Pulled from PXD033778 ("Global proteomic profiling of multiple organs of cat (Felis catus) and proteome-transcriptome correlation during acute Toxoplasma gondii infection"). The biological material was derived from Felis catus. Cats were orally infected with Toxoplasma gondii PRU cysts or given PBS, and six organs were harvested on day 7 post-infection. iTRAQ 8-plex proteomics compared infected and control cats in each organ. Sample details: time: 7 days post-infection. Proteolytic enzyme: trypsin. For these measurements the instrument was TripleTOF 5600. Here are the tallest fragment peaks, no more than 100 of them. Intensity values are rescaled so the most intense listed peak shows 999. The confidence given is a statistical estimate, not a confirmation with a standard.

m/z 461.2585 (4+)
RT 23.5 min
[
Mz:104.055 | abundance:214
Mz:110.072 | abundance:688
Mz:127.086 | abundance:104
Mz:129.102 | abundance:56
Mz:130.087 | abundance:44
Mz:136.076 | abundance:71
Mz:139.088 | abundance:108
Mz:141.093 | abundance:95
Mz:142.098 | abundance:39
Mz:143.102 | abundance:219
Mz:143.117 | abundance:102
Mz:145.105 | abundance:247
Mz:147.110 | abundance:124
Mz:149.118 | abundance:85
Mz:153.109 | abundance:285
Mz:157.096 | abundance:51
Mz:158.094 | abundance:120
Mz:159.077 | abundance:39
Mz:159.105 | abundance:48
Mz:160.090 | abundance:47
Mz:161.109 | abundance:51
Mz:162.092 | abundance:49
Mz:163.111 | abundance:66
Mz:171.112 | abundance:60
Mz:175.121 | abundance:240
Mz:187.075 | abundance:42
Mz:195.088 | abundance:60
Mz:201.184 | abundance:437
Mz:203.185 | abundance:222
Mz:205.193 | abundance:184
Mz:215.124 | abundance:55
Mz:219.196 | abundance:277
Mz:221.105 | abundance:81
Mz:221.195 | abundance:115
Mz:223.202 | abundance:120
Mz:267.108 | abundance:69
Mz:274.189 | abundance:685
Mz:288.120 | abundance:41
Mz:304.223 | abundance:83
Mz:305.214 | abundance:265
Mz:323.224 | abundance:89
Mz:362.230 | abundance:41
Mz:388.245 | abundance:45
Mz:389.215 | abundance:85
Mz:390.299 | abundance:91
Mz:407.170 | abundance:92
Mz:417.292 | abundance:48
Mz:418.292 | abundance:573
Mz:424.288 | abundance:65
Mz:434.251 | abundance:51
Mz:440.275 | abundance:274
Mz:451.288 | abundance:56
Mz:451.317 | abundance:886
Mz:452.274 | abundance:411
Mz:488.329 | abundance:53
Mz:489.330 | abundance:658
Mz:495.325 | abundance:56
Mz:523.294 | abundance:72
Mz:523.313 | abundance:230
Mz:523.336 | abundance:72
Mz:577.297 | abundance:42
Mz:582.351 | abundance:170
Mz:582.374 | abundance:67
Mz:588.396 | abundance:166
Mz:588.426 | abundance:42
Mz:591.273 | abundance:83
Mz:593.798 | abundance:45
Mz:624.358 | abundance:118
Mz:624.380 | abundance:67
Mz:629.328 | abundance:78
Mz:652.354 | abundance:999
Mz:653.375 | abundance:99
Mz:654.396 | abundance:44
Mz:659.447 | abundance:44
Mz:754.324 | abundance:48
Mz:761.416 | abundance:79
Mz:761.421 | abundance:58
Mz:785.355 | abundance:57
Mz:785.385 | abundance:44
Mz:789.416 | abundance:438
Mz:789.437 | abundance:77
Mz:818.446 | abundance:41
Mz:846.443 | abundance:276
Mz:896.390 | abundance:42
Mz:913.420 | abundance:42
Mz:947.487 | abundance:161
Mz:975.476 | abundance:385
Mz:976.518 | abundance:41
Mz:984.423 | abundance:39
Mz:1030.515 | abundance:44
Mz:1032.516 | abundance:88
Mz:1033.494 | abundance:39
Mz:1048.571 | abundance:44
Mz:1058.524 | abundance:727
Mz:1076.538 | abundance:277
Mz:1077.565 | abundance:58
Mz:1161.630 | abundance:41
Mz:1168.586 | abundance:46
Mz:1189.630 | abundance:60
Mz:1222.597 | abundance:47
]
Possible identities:
1) [+304.2054]-FAEHGETLAMK[+304.2054] (prob. 90%)
Theoretical neutral mass: 1840.9967 Da
Precursor mass error: +4.5 ppm
Backbone bonds with an ion: 10 of 10
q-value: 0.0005
Annotation: 104.055 [M immonium], 110.072 [H immonium], 288.120 [internal-GET], 305.214 [cleaved tag], 424.288 [a1], 451.317 [y1], 452.274 [b1], 495.325 [a2], 523.313 [b2], 582.351 [y2], 624.358 [a3], 652.354 [b3], 761.421 [a4], 789.416 [b4], 818.446 [a5], 846.443 [b5], 947.487 [a6], 975.476 [b6], 1058.524 [b7-H2O], 1076.538 [b7], 1189.630 [b8]